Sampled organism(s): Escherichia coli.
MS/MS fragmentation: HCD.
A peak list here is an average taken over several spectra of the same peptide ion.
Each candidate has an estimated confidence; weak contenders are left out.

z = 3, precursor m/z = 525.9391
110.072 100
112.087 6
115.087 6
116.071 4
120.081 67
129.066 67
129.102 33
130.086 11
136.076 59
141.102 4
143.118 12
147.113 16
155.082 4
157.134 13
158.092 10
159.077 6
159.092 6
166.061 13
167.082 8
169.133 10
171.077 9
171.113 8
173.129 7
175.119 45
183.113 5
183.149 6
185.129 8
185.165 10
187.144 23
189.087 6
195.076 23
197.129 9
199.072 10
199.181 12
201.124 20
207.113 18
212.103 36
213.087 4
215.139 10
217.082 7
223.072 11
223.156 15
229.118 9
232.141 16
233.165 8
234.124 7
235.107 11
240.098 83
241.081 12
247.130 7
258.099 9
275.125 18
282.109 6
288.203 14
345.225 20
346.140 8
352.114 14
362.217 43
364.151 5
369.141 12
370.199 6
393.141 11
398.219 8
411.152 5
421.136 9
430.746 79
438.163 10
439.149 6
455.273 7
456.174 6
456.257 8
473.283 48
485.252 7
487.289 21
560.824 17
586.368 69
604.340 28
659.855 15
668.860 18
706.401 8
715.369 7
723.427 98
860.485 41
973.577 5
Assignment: Q(pyro)QESFIHHIQIGR, probability 99%
PTMs: cyclisation to pyroglutamate on Q1
Chemical formula: C70H106N22O20
Monoisotopic mass: 1574.7954 Da
Explained intensity: 67%
Protein match: Uncharacterized metal-dependent hydrolase YcfH (ycfH, P0AFQ7)
Position in protein: 109-121
Species: Escherichia coli
Annotated peaks:
mz,ion
110.072,immonium H
112.087,immonium R-NH3
120.081,immonium F
143.118,IG-CO internal
158.092,y(1)-NH3
171.113,IG internal
175.119,y(1)
189.087,ES-CO internal
199.072,ES-H2O internal
207.113,SF-CO internal
212.103,a(2)
217.082,ES internal
223.072,b(2)-NH3
232.141,y(2)
235.107,SF internal
240.098,b(2)
247.130,HH-CO internal
275.125,HH internal
345.225,y(3)
346.140,ESF-H2O internal
352.114,b(3)-NH3
362.217,y(6)++
364.151,ESF internal
369.141,b(3)
398.219,FIH internal
430.746,y(7)++
438.163,b(4)-H2O
439.149,b(4)-NH3
455.273,y(4)-H2O
456.174,b(4)
456.257,y(4)-NH3
473.283,y(4)
485.252,SFIH internal
487.289,y(8)++
560.824,y(9)++
586.368,y(5)
604.340,y(10)++
659.855,y(11)-H2O++
668.860,y(11)++
706.401,y(6)-NH3
723.427,y(6)
860.485,y(7)
973.577,y(8)